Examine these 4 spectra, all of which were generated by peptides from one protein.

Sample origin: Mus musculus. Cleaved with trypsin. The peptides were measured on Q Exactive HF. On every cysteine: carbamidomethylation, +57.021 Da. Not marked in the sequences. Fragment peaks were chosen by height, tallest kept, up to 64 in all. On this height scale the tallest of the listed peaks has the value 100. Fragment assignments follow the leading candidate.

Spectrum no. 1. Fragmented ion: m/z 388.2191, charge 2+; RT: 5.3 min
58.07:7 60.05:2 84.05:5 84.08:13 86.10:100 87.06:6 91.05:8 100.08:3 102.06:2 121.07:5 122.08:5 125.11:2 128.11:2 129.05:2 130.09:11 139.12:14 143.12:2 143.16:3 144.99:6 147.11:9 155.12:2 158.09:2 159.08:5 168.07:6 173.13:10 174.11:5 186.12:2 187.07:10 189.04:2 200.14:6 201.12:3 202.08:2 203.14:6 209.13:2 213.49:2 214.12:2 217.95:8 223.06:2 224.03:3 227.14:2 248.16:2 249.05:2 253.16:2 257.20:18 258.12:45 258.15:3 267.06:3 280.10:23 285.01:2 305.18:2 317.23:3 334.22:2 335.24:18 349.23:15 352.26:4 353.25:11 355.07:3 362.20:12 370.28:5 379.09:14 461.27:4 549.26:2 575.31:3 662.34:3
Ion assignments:
y1	147.11
y2	248.16
y3	305.18
y4	362.20
y5	461.27
y6	575.31
y7	662.34
b2	201.12
y1-NH3	130.09
a2	173.13
int(VGG)	214.12
immonium S	60.05
immonium K-NH3	84.08
immonium L/I	86.10
immonium N	87.06
Hits:
1. LSNVGGTK - very high

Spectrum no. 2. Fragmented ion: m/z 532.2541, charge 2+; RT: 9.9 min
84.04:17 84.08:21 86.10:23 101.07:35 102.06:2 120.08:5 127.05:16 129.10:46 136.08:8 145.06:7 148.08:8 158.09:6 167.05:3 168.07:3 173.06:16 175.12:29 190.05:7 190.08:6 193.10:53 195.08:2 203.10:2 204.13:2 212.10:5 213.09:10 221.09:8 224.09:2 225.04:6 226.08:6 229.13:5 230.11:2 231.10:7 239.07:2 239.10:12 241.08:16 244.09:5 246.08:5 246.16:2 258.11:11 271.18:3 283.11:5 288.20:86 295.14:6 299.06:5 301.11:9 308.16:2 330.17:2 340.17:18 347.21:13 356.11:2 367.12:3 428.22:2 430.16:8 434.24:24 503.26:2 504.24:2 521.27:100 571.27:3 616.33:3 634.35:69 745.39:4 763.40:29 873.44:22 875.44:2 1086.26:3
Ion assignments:
y1	175.12
y2	246.16
y3	347.21
y4	434.24
y5	521.27
y6	634.35
y7	763.40
b2	173.06
b3	301.11
b4	430.16
y1-NH3	158.09
y2-NH3	229.13
y5-H2O	503.26
y5-NH3	504.24
y7-H2O	745.39
y8-H2O	873.44
b3-H2O	283.11
a2	145.06
int(QE-CO)	230.11
int(DQ)	244.09
int(QE)	258.11
immonium E-H2O	84.04
immonium L/I	86.10
immonium Q	101.07
immonium E	102.06
Hits:
1. GDQELSSTAR - very high

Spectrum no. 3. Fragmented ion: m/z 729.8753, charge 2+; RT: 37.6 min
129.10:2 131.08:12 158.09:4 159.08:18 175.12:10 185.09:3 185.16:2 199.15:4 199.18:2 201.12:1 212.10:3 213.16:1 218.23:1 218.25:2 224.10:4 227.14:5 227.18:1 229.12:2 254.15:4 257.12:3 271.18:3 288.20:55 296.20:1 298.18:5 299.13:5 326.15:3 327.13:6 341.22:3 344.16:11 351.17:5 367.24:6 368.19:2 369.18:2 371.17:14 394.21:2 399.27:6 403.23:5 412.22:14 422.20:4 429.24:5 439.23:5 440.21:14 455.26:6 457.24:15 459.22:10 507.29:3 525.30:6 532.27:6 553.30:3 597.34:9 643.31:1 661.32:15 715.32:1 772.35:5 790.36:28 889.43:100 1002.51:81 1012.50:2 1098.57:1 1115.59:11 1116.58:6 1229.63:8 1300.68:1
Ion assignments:
y1	175.12
y2	288.20
y3	403.23
y4	532.27
y5	661.32
y6	790.36
y7	889.43
y8	1002.51
y9	1115.59
y10	1229.63
y11	1300.68
b2	159.08
b4	344.16
b5	457.24
y1-NH3	158.09
y2-NH3	271.18
y5-H2O	643.31
y6-H2O	772.35
y9-NH3	1098.57
b3-H2O	212.10
b4-H2O	326.15
b4-NH3	327.13
b5-H2O	439.23
b5-NH3	440.21
b6-NH3	553.30
a2	131.08
a5	429.24
int(IV-CO)	185.16
int(LI-CO)	199.18
int(VE-CO)	201.12
int(IV)	213.16
int(LI)	227.18
int(VE)	229.12
int(AAN)	257.12
int(NLI)	341.22
Hits:
1. SAANLIVEEEDLR - very high

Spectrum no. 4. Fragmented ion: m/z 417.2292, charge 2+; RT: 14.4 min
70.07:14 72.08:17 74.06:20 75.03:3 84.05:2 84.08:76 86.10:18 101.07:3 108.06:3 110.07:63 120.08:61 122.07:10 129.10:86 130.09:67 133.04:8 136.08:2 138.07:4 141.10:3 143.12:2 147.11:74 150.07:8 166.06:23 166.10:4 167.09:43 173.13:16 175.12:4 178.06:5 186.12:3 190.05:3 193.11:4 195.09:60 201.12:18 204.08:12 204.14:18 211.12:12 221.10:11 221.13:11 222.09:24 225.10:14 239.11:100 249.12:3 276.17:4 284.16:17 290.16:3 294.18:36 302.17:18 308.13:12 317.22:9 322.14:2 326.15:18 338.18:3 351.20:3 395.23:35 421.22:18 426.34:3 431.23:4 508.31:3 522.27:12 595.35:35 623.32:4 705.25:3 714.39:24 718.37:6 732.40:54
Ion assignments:
y1	147.11
y2	294.18
y3	395.23
y5	595.35
y6	732.40
b2	239.11
b3	326.15
y1-H2O	129.10
y1-NH3	130.09
y2-H2O	276.17
y6-H2O	714.39
b2-H2O	221.10
b3-H2O	308.13
b4-H2O	421.22
b5-H2O	522.27
a1	74.06
a2	211.12
int(SI-CO)	173.13
int(SI)	201.12
int(TF-CO)	221.13
int(HS)	225.10
int(TF)	249.12
int(SIT-H2O)	284.16
int(SIT)	302.17
int(HSI)	338.18
immonium K-NH3	84.08
immonium L/I	86.10
immonium H	110.07
immonium F	120.08
Hits:
1. THSITFK - very high

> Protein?
Titin (Ttn, A2ASS6).